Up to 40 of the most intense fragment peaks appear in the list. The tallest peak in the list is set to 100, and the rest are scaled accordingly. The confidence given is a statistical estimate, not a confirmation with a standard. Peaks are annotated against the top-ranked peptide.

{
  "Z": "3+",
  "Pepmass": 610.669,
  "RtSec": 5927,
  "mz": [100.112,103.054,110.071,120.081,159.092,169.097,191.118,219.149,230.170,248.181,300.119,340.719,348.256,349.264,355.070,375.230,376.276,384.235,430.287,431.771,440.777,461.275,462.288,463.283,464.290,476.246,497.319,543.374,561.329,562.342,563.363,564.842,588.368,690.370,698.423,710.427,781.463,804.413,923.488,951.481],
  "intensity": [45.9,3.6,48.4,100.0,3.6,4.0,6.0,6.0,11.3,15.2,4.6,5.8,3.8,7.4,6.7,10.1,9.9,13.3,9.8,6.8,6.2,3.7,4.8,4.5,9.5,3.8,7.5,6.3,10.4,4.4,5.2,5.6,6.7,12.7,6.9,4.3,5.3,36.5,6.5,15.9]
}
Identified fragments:
ion	m/z
y1	376.276
y3	562.342
b2	430.287
b3	561.329
b4	690.370
b5	804.413
b6	951.481
a6	923.488
imm. F	120.081
whole tag	230.170
Top hit: [TMT6plex]-TVMENFVAFADK[TMT6plex]
ID confidence: favoured, 75%
Neutral mass: 1828.985 Da

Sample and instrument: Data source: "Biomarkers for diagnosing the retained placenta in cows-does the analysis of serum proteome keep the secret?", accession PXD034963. organism=Bos taurus. The study asked whether the serum proteome of dairy cows reveals biomarkers of retained placenta. Serum collected 12-24 h after calving from 9 cows with retained placenta and 6 with physiologic puerperium was compared by TMT-labelled LC-MS/MS, with each run holding five samples plus a pooled internal standard. Sample details: material: serum; time: 12-24 h after calving; mixed groups: retained placenta and physiologic puerperium samples plus pooled internal standard. Protease used: trypsin. MS used: Q Exactive.